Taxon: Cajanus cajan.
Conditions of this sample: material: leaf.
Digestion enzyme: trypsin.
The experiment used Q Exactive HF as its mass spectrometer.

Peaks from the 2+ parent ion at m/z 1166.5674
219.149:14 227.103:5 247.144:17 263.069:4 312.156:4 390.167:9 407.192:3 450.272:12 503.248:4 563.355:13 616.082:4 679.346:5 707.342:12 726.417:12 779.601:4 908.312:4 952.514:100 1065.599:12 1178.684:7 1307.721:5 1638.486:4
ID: VFIM[Oxidation]DNC[Carbamidomethyl]EELIPEYLGFVK
Confidence in the match: probable, 90%
Modifications: oxidation on M4 and carbamidomethylation on C7; Calculated monoisotopic mass: 2331.1167 Da; Precursor mass error: +1.5 ppm; Explained intensity: 89%; Cleavages seen: 8 of 18; Measured neutral mass: 2331.120 Da
Ions assigned: y4 at 450.272; y5 +L at 563.355; y6 +Y at 726.417; y8 +PE at 952.514; y9 +I at 1065.599; y10 +L at 1178.684; y11 +E at 1307.721; b2 +VF at 247.144; a2 at 219.149; internal PE at 227.103; internal M[Oxidation]D at 263.069; internal PEY at 390.167; internal IPEY at 503.248; internal PEYLGF at 707.342